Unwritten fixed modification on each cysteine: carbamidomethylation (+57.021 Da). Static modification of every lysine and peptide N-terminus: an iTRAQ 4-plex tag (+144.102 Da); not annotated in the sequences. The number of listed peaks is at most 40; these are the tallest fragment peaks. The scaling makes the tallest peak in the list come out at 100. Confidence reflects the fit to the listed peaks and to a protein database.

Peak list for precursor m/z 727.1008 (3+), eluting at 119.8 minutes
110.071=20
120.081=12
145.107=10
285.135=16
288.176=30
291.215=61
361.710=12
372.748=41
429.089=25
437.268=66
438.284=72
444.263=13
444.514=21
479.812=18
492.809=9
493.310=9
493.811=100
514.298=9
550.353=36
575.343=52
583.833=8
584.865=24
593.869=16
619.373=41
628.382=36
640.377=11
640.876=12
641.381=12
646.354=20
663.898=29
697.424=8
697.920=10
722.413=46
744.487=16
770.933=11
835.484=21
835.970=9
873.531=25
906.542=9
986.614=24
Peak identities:
m/z 493.811: b6^2+
m/z 438.284: y2
m/z 437.268: b5^2+
m/z 291.215: y1
m/z 575.343: y3
m/z 722.413: y4
m/z 372.748: b4^2+
m/z 628.382: b9-18^2+
m/z 550.353: b7^2+
m/z 288.176: y3^2+
m/z 663.898: b10-18^2+
m/z 873.531: b5
m/z 584.865: b8-18^2+
m/z 986.614: b6
m/z 110.071: imm(H)
m/z 593.869: b8^2+
m/z 744.487: b4
m/z 285.135: FH internal
m/z 361.710: y4^2+
m/z 120.081: imm(F)
m/z 906.542: y6
Ranking:
1) LKVDELISSAIFHFK, secure
PTMs: only the fixed ones; Formula: C95[13C]9H167N22[15N]3O25; Precursor mass error: +1.3 ppm; Share of listed intensity explained: 73%; Bond coverage: 10 of 14; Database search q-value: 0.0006; Protein's organism: Homo sapiens

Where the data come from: Taxon: Homo sapiens. enzyme=trypsin. The instrument used was LTQ Orbitrap Velos.